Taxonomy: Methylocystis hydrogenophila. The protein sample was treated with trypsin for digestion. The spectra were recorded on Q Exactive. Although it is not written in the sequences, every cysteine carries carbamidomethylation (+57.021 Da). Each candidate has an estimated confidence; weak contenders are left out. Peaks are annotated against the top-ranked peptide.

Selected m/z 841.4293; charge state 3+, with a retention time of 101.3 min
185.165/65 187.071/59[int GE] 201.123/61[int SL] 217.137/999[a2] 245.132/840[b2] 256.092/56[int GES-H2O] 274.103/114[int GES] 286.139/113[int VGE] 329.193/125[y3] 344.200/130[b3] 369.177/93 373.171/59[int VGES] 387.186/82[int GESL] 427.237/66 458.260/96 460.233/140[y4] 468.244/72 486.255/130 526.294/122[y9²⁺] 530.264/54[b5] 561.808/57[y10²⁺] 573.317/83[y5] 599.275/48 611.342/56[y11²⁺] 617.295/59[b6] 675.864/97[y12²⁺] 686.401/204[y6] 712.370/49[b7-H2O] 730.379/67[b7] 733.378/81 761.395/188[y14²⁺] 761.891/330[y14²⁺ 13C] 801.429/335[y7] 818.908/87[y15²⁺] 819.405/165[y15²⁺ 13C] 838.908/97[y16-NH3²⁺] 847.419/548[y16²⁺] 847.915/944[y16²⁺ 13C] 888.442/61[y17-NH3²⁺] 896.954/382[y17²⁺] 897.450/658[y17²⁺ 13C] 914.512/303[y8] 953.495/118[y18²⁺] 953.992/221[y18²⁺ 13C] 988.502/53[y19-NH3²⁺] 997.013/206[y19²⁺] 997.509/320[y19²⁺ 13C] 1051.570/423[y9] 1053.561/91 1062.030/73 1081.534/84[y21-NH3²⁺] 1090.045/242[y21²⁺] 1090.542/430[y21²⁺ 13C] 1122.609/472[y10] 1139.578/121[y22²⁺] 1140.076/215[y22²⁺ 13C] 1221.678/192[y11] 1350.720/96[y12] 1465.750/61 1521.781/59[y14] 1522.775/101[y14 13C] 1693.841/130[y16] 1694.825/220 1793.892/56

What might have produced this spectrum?
MLVGESLVGDGNEVAHIDLIMGPR, probability 99%